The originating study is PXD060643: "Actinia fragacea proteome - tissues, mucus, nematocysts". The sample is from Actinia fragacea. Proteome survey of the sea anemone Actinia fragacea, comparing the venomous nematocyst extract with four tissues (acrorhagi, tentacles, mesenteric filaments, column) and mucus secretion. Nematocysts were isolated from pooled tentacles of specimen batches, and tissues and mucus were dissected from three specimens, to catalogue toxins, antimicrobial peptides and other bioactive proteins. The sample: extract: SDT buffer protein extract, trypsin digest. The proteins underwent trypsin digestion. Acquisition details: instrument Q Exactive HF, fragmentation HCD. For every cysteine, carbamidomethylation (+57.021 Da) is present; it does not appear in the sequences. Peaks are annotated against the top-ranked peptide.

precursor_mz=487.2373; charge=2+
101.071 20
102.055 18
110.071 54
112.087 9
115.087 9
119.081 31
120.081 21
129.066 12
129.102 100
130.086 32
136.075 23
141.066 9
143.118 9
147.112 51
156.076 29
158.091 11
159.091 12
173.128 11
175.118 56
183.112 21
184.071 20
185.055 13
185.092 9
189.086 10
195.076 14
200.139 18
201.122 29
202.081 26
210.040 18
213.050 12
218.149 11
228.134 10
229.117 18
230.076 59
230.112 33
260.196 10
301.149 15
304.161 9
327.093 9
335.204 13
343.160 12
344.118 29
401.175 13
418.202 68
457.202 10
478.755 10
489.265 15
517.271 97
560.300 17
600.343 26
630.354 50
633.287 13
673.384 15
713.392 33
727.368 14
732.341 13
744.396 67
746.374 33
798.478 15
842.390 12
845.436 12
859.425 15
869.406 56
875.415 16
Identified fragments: y1 +R 175.118, y2 +E 304.161, y3 +N 418.202, y4 +V 517.271, y5 +L 630.354, y6 +N 744.396, y7 +D 859.425, b2 +ND 230.076, b3 +N 344.118, b4 +L 457.202, y1-17 158.091, y3-17 401.175, y6-17 727.368, y7-17 842.390, b2-17 213.050, b3-17 327.093, a2 202.081, int. DNL 343.160, E immonium 102.055, R-17 immonium 112.087
Interpretation: NDNLVNER
Confidence in the match: 0.99
PTMs: none
Calculated monoisotopic mass: 972.4625 Da
Share of listed intensity explained: 38%
Protein match: Sodium/potassium-transporting ATPase subunit alpha (LOC116297980, A0A6P8IAD9)
Residues: 896-903
Order not shown by the fragments: none